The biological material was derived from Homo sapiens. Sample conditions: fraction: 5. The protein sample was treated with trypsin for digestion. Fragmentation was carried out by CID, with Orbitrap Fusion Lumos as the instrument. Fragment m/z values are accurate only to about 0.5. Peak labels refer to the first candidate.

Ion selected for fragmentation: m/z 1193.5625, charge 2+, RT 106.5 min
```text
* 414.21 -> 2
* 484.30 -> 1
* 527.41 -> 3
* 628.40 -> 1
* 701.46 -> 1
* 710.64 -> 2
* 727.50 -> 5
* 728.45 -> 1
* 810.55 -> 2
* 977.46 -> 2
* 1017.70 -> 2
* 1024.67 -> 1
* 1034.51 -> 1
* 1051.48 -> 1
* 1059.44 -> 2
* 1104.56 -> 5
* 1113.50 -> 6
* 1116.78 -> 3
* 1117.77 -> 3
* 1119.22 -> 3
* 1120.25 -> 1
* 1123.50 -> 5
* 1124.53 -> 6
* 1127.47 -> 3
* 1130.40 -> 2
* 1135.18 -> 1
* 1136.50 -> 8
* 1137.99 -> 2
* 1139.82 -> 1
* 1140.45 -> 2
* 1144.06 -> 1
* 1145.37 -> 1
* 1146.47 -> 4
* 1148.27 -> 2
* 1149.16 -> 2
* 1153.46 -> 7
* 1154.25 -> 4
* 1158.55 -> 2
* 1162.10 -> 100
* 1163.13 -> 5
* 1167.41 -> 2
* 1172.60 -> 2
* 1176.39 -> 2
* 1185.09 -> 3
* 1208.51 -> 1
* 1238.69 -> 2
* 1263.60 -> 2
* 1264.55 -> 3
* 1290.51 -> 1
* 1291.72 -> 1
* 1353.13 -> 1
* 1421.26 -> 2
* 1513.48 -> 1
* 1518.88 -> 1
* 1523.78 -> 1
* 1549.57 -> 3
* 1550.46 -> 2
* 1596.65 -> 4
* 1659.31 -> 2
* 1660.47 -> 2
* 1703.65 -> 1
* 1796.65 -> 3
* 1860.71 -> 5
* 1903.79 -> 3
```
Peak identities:
1123.50 y9
1238.69 y10
527.41 b3
727.50 b5
1263.60 b9
1136.50 b17^2+
728.45 b5 13C
Possible identities:
- [+229.1629]-ALITVM[+15.9949]C[+57.0215]NDFFQGC[+57.0215]PDRP 90%
Elemental formula: C100[13C]4H161N26[15N]O31S3 | Intensity explained: 10% | Backbone bonds with an ion: 5 of 17 | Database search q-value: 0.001 | Source protein: Protein S100-A2 (S100A2, P29034) | Protein positions: 81-98 | Taxon: Homo sapiens | Termini: one end was not made by the enzyme | Stretches of unproven order: A1-I3, T4-V5, M6-N8, F10-R17